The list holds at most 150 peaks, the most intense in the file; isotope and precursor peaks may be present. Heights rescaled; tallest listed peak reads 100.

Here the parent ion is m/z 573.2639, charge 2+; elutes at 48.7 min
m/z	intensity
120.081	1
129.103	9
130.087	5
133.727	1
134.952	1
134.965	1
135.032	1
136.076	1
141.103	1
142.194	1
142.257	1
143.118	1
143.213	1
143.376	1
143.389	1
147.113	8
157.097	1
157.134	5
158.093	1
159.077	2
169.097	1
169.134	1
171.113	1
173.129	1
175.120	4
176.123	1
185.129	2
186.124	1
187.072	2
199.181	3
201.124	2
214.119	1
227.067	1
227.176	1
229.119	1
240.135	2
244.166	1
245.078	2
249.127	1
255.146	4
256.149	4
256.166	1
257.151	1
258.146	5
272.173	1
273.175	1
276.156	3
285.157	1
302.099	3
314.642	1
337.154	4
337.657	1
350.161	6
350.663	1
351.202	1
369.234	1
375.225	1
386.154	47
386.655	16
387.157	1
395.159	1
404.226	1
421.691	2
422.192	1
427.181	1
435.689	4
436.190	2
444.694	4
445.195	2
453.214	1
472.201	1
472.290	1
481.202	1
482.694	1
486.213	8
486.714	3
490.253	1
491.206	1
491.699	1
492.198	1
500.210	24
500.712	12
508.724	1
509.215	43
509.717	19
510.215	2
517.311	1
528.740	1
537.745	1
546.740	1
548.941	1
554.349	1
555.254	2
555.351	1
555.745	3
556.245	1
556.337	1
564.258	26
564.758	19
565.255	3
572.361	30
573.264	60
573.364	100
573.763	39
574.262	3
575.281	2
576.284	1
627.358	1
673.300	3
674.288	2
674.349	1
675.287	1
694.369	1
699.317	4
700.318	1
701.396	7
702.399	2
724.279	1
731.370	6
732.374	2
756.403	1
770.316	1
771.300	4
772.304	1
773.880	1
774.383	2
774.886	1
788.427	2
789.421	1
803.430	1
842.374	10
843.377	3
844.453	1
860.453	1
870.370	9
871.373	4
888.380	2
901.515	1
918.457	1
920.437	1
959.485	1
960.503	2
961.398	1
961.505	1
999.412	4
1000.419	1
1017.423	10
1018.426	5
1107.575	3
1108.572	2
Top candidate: ALAAAGYDVEK plus a calcium ion in place of two protons (+37.947 Da), site not determined (prob. 0.90)
Fragment matches:
- 147.113: y1
- 276.156: y2
- 375.225: y3
- 961.398: y9
- 481.202: y9++
- 537.745: y10++
- 185.129: b2
- 256.166: b3
- 771.300: b8
- 870.370: b9
- 999.412: b10
- 129.103: y1-H2O
- 130.087: y1-NH3
- 258.146: y2-H2O
- 472.201: y9-H2O++
- 528.740: y10-H2O++
- 157.134: a2
- 842.374: a9
- 564.258: p-H2O++
- 573.264: p++
- 214.119: int(AAA)
- 136.076: imm Y
- 564.758: p-H2O++ M+1
- 565.255: p-H2O++ M+2
- 573.763: p++ M+1
- 574.262: p++ M+2
- 772.304: b8 M+1
- 843.377: a9 M+1
- 871.373: b9 M+1
- 1000.419: b10 M+1

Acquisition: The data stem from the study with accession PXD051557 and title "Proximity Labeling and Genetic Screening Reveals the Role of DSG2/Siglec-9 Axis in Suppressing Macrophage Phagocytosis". Material from Homo sapiens was analysed. Recorded for this sample: strain: A375 melanoma cell line; material: cells; extract: streptavidin enrichment of biotinylated proteins. Digestion was done with trypsin. The mass spectrometer used was Q Exactive, with HCD as the fragmentation method.